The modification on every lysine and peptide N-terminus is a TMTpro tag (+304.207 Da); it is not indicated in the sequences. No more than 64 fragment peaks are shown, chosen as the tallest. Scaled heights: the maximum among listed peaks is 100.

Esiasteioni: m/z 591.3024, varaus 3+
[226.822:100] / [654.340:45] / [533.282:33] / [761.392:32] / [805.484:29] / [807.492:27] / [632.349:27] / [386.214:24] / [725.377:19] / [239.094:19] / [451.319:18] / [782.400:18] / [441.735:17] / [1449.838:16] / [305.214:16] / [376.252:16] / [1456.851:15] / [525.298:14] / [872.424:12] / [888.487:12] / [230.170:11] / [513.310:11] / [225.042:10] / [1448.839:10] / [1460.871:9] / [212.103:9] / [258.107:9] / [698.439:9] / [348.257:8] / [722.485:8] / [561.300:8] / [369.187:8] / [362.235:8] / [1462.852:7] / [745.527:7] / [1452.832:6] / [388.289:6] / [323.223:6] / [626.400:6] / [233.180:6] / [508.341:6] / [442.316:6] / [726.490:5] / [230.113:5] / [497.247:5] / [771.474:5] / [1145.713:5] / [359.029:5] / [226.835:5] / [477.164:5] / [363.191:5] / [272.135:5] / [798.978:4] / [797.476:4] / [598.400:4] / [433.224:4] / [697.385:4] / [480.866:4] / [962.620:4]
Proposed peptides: {"GYEAGTQEVFPNR": 0.99}
PTMs: only the fixed ones | Calculated mass: 1770.8862 Da | Error: -0.4 ppm | Cleavages seen: 9 of 12 | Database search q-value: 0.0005 | Source protein: Bacterial surface antigen (Bd2495, Q6MKB1) | Measured neutral mass: 1770.885 Da | Order not shown by the fragments: T6-Q7, P11-R13
Identified fragments: {"212.10": "int(AGT-H2O)", "230.11": "int(AGT)", "258.11": "int(EAG)", "272.14": "y2-NH3", "305.21": "cleaved tag", "362.24": "b1", "369.19": "y3-NH3", "386.21": "y3", "525.30": "b2", "533.28": "y4", "632.35": "y5", "654.34": "b3", "697.39": "a4", "725.38": "b4", "761.39": "y6", "782.40": "b5", "872.42": "y7-NH3"}

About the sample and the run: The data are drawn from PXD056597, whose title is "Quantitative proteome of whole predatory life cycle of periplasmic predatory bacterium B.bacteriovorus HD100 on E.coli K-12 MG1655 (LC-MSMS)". Origin (species): Bdellovibrio bacteriovorus HD100. Sample details: strain: HD100 and K-12 MG1655; material: cell pellet; genotype: wild type; medium: Ca/HEPES buffer. Protein cleavage by trypsin. The spectra were recorded on Orbitrap Fusion Lumos.